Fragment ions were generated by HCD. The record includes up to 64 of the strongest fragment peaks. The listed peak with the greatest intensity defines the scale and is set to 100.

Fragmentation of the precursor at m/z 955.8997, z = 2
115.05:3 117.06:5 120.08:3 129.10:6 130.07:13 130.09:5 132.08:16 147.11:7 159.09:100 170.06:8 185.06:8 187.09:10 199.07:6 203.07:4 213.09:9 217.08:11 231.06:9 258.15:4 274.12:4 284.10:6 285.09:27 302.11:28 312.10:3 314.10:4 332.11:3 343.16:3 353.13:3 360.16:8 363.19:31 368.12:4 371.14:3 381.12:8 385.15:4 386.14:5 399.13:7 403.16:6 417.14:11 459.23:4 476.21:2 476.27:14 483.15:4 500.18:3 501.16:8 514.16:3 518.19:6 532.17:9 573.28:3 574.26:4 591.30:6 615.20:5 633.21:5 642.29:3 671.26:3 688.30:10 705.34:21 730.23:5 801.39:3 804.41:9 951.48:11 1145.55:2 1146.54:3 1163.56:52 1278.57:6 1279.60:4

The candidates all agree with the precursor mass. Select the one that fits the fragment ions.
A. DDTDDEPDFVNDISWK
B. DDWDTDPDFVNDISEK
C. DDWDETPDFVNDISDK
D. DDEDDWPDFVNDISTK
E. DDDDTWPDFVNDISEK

B fits best. b and y ions matched in the spectrum: 3 for A, 12 for B, 4 for C, 2 for D and 9 for E.

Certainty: near certain, 99%
Peak labels:
| m/z | ion |
|---|---|
| 147.11 | y1 |
| 363.19 | y3 |
| 476.27 | y4 |
| 591.30 | y5 |
| 705.34 | y6 |
| 804.41 | y7 |
| 951.48 | y8 |
| 1163.56 | y10 |
| 231.06 | b2 |
| 417.14 | b3 |
| 532.17 | b4 |
| 633.21 | b5 |
| 129.10 | y1-H2O |
| 130.09 | y1-NH3 |
| 258.15 | y2-H2O |
| 1145.55 | y10-H2O |
| 1146.54 | y10-NH3 |
| 399.13 | b3-H2O |
| 514.16 | b4-H2O |
| 615.20 | b5-H2O |
| 730.23 | b6-H2O |
| 203.07 | a2 |
| 199.07 | internal-DT-H2O |
| 213.09 | internal-DP |
| 217.08 | internal-DT |
| 274.12 | internal-DW-CO |
| 302.11 | internal-DW |
| 314.10 | internal-DTD-H2O |
| 332.11 | internal-DTD |
| 343.16 | internal-NDI |
| 360.16 | internal-PDF |
| 385.15 | internal-WDT-H2O |
| 403.16 | internal-WDT |
| 459.23 | internal-PDFV |
| 476.21 | internal-DFVN |
| 518.19 | internal-DWDT |
| 688.30 | internal-PDFVND |
| 120.08 | F immonium |
| 159.09 | W immonium |